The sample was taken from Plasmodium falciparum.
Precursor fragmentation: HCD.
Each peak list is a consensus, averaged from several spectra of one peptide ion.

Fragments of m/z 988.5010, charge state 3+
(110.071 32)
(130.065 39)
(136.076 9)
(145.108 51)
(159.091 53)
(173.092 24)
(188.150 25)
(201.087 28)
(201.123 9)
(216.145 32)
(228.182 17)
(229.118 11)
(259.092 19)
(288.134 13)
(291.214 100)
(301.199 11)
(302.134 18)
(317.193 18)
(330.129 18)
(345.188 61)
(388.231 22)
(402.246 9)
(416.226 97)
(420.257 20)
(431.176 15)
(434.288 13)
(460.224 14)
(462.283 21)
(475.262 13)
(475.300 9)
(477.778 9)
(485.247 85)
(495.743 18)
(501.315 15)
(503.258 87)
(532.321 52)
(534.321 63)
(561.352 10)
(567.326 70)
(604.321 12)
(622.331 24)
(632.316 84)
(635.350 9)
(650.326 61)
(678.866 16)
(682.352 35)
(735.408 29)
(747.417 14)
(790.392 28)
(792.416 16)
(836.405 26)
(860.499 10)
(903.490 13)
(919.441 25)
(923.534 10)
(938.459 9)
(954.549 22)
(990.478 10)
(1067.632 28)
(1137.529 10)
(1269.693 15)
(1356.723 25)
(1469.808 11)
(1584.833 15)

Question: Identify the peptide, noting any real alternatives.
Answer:
1) (itraq4)-AEASFWTAEEIDLSSDLK(itraq4)DFEK(itraq4) (secure)

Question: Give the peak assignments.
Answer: intact tag = 145.108, W immonium = 159.091, int TA = 173.092, a1 = 188.150, int EA = 201.087, int LS = 201.123, b1 = 216.145, int ID = 229.118, int EE = 259.092, int WT = 288.134, y1 = 291.214, int TAE = 302.134, a2 = 317.193, int AEE = 330.129, b2 = 345.188, a3 = 388.231, y2-H2O = 402.246, b3 = 416.226, y2 = 420.257, int TAEE = 431.176, a4 = 475.262, y5++ = 477.778, b4-H2O = 485.247, int DLK(itraq4) = 501.315, b4 = 503.258, y6++ = 534.321, y3 = 567.326, a5 = 622.331, b5-H2O = 632.316, y8++ = 635.350, b5 = 650.326, y9++ = 678.866, y4 = 682.352, y10++ = 735.408, b6 = 836.405, b7-H2O = 919.441, y5 = 954.549, b8-H2O = 990.478, y6 = 1067.632, b9 = 1137.529, y8 = 1269.693, y9 = 1356.723, y10 = 1469.808, y11 = 1584.833

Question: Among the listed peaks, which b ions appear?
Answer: b1, b2, b3, b4, b5, b6 and b9.

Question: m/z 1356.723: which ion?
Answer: The signal at m/z 1356.723 is annotated y9: the last 9 residues (SSDLKDFEK), charge 1+.